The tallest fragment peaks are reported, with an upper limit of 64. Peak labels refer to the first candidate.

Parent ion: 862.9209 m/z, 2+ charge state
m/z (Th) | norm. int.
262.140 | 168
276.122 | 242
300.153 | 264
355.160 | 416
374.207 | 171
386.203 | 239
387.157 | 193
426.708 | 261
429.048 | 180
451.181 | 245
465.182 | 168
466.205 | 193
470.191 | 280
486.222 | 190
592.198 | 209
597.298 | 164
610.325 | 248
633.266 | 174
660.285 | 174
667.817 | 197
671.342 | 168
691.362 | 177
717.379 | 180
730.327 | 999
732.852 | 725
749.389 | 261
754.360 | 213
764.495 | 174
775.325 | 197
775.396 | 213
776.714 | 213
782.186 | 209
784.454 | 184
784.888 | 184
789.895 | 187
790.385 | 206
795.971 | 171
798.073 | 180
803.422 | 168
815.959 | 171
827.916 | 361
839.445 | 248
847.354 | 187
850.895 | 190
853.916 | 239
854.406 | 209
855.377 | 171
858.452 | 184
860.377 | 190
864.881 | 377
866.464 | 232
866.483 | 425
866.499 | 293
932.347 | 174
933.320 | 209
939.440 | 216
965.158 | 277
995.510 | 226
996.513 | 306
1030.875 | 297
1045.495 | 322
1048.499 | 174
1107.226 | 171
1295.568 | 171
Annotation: int(PEQ) 355.160 | b4 386.203 | y4-H2O 486.222 | b6 597.298 | y5 633.266 | y6 730.327 | b14++ 732.852 | b8-H2O 749.389 | y14-H2O++ 789.895 | y14-NH3++ 790.385 | prec-H2O++ 853.916 | prec-NH3++ 854.406 | b9 866.464 | b10 995.510
ID: AGEKPNGLVEPEQDLE
Confidence: 90%
Chemical formula: C73H117N19O29 | Explained intensity: 29% | Bond coverage: 6 of 15 | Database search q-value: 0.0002 | Protein match: Secretogranin-2 (Scg2, Q03517) | Location: 373-388 | Observed mass: 1723.827 Da | Stretches of unproven order: A1-K4, P5-N6, G7-V9, E12-D14, L15-E16

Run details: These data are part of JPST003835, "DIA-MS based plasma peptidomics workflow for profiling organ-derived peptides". The material is from Mus musculus. Keep in mind that nobody digested this sample with a protease before measuring it. Instrument for these spectra: timsTOF HT.